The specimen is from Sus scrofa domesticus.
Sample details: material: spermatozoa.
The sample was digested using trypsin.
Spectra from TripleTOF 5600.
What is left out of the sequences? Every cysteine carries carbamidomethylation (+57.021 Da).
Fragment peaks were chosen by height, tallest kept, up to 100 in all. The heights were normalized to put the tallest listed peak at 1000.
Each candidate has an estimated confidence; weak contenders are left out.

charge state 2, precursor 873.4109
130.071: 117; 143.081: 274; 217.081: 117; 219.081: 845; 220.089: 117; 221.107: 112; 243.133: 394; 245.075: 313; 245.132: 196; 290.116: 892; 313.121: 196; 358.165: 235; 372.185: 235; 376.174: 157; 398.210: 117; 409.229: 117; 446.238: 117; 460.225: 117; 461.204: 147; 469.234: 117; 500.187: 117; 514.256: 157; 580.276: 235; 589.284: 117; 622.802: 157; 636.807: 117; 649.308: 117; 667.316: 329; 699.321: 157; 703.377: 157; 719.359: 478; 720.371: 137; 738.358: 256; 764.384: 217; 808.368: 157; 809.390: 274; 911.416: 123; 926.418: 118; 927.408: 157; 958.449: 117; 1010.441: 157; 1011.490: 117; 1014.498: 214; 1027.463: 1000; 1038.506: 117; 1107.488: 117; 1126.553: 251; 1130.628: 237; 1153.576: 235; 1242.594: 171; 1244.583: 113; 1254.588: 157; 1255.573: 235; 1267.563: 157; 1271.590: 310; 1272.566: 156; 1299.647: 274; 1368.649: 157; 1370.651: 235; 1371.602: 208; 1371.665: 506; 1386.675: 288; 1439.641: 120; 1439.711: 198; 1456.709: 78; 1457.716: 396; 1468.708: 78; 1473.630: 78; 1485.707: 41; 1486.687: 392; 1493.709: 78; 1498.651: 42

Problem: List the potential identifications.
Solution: SMAASGNLGHTPFVDEL
Probability correct: 99%

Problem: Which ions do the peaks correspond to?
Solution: b2 219.081, y2-H2O 243.133, b3 290.116, y3-H2O 358.165, y3 376.174, y6 719.359, y15 2+ 764.384, b10 926.418, b11-NH3 1010.441, y9 1014.498, b11 1027.463, b12-NH3 1107.488, b13 1271.590, y13-NH3 1368.649, b14 1370.651, y14 1456.709, b15 1485.707

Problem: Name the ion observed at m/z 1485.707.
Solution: What appears at m/z 1485.707 is b15, namely the first 15 residues (SMAASGNLGHTPFVD), charge 1+.